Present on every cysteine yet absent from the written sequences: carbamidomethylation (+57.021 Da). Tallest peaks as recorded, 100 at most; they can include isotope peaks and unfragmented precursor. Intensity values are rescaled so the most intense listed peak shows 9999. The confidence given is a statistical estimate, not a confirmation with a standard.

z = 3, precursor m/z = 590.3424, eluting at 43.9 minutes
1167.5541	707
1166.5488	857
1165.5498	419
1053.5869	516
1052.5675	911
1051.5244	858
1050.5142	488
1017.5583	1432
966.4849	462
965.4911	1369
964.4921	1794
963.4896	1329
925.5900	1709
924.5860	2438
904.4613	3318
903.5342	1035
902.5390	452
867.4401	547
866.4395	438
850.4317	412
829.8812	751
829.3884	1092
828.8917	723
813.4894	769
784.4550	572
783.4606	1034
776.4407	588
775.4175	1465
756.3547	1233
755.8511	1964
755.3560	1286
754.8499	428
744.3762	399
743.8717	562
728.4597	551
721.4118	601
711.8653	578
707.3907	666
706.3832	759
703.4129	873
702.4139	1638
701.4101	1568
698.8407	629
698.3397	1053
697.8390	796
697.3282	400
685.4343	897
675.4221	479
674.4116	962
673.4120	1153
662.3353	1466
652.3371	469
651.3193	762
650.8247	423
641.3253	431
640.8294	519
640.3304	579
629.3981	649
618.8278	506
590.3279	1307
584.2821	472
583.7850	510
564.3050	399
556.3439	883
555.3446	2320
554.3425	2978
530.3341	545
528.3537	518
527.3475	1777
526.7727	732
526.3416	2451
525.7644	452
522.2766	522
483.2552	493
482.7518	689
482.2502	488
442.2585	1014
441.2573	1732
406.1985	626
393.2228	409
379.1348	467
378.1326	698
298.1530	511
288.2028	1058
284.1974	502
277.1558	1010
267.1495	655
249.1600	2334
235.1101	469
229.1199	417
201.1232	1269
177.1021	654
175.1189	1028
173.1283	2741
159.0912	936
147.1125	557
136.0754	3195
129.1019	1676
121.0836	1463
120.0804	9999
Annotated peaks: y1-H2O = 129.10 | y1 = 147.11 | immonium W = 159.09 | a2 = 173.13 | b2 = 201.12 | y5 = 530.33 | y6 = 629.40 | y7 = 728.46 | y14-NH3++ = 776.44 | y9 = 924.59 | y9 M+1 = 925.59
Candidate sequences:
* SLQMAWKPVVVVNGLK	90%
Mods: none
Molecular formula: C82H137N21O20S
Mass error: -0.9 ppm
Intensity explained: 13%
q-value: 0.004
Species: Mus musculus
Measured neutral mass: 1768.005 Da
Termini: one end was not made by the enzyme

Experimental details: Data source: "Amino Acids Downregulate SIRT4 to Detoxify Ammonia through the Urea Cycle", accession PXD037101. The sample derives from Mus musculus. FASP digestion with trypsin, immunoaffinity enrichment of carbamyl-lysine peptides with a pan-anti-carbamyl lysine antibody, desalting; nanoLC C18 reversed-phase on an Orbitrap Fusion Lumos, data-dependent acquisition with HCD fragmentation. Sample details: material: liver; extract: carbamyl-lysine peptide immunoenrichment. Digestion enzyme: trypsin. Fragmentation: HCD; instrument: Orbitrap Fusion Lumos.